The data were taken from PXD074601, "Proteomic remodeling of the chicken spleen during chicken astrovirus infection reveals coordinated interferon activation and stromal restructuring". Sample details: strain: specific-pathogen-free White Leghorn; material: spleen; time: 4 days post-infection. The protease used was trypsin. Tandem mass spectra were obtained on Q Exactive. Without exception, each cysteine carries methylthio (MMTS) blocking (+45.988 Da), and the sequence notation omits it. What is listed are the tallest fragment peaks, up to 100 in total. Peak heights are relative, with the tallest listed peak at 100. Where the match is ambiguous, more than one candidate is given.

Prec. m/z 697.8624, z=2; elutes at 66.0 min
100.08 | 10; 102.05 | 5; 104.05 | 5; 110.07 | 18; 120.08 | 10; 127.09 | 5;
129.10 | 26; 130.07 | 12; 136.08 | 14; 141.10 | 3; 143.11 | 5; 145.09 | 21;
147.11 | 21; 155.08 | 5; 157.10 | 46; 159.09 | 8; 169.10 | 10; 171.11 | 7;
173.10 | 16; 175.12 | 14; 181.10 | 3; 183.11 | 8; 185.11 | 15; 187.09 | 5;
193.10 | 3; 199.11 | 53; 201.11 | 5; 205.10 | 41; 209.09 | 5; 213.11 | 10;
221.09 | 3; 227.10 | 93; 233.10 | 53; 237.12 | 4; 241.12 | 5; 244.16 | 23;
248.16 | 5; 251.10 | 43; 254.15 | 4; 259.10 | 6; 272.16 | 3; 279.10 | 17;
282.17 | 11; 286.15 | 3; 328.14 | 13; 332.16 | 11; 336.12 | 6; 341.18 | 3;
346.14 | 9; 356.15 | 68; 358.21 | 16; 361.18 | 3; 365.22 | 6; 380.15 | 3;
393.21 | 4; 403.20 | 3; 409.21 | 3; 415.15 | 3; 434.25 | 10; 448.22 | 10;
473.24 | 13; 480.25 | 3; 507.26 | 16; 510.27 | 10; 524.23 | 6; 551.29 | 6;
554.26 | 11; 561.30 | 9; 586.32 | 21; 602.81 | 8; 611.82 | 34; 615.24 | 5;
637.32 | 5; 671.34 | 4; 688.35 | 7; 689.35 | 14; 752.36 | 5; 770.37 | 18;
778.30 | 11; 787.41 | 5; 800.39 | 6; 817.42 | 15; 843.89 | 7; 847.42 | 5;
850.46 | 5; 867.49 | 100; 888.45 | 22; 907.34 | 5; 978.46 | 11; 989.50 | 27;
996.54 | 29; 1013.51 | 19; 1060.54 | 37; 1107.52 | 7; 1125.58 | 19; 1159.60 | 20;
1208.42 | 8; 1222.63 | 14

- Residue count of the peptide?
  Number of residues: 13.

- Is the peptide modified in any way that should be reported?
  No.

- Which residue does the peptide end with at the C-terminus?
  K (lysine).

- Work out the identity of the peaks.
  147.11 [y1 +K], 244.16 [y2 +P], 358.21 [y3 +N], 473.24 [y4 +D], 586.32 [y5 +L], 867.49 [y8 +PAI], 434.25 [y8(2+)], 996.54 [y9 +E], 1125.58 [y10 +E], 1222.63 [y11 +P], 611.82 [y11(2+)], 173.10 [b2 +AT], 341.18 [y3-NH3], 850.46 [y8-NH3], 602.81 [y11-H2O(2+)], 155.08 [b2-H2O], 689.35 [prec-NH3(2+)], 356.15 [int PEE], 524.23 [int PEEPA], 637.32 [int PEEPAI]

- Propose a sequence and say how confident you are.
  ATPEEPAILDNPK - high
Looks chimeric with: SPDDAEYYCQR (2+, m/z 696.76): 175.12 [y1], 415.15 [b4], 615.24 [y4], 778.30 [y5], 907.34 [y6]